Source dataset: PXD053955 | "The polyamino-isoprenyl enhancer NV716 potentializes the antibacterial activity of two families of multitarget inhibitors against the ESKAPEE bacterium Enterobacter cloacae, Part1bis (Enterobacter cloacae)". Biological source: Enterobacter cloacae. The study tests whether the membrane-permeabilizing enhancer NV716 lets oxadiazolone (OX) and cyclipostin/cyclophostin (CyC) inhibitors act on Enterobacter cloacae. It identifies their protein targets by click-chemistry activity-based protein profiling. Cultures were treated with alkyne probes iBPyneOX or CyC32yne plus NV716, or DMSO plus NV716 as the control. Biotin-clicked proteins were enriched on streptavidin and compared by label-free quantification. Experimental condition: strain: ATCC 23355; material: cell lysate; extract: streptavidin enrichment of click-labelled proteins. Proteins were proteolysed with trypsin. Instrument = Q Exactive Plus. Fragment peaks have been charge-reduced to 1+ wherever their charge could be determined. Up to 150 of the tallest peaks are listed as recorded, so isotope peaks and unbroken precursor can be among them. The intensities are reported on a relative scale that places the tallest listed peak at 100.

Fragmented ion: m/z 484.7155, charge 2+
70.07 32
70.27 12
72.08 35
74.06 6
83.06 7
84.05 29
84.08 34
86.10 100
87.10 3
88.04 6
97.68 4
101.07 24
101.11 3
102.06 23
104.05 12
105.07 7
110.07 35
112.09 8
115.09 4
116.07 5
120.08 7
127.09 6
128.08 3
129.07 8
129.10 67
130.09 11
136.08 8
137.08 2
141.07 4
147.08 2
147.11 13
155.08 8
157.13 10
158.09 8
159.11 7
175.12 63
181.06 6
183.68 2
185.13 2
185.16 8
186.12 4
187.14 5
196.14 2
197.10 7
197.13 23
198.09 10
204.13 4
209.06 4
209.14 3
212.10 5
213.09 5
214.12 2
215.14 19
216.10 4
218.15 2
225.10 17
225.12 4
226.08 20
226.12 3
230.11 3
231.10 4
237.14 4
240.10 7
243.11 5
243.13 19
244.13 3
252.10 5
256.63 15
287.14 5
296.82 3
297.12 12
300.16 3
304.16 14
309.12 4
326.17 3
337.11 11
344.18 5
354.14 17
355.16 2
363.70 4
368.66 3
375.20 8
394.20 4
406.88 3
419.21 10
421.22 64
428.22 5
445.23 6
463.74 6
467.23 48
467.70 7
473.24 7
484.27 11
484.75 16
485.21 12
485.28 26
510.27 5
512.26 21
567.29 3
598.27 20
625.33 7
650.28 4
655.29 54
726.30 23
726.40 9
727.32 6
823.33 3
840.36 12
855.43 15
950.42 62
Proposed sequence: QNAGMYER, probability 99%
Modifications: none
Precursor error: -1.8 ppm
Intensity explained: 28%
Bonds covered: 6 of 7
Protein match: tRNA (guanosine(18)-2'-O)-methyltransferase (trmH, A0A7H8UAV3)
Position in protein: 166-173
Taxon: Enterobacter cloacae
Ion assignments: 84.05 [imm(E-18)]; 101.07 [a1]; 102.06 [imm(E)]; 104.05 [imm(M)]; 112.09 [imm(R-17)]; 136.08 [imm(Y)]; 137.08 [imm(Y)+i]; 158.09 [y1-17]; 175.12 [y1]; 225.10 [b2-18]; 226.08 [b2-17]; 243.11 [b2]; 287.14 [y2-17]; 297.12 [b3-17]; 304.16 [y2]; 354.14 [b4-17]; 355.16 [y6-17^2]; 467.23 [y3]; 598.27 [y4]; 655.29 [y5]